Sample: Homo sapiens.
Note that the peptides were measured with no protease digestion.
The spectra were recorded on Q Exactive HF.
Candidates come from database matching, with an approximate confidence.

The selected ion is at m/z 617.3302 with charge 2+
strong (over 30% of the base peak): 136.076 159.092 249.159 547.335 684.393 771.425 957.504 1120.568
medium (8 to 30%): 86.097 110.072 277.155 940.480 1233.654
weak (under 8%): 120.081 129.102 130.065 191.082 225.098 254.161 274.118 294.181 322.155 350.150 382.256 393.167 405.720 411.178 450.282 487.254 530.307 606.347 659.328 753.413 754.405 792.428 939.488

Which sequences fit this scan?
LYWSHPRKF
Certainty: 99%
Not ruled out: none close

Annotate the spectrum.
957.50 → y7
771.43 → y6
547.34 → y4
684.39 → y5
159.09 → immonium W
1120.57 → y8
249.16 → a2
136.08 → immonium Y
1233.65 → parent
940.48 → b7
86.10 → immonium L/I
277.16 → b2
110.07 → immonium H
530.31 → y4-NH3
350.15 → int YW
382.26 → int PRK
225.10 → int SH
322.16 → int YW-CO
411.18 → int WSH
274.12 → int WS
120.08 → immonium F
939.49 → y7-H2O
393.17 → int WSH-H2O
753.41 → y6-H2O
254.16 → int PR
754.41 → y6-NH3
450.28 → y3
294.18 → y2

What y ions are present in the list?
y2, y3, y4, y5, y6, y7 and y8.

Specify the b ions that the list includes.
b2 and b7.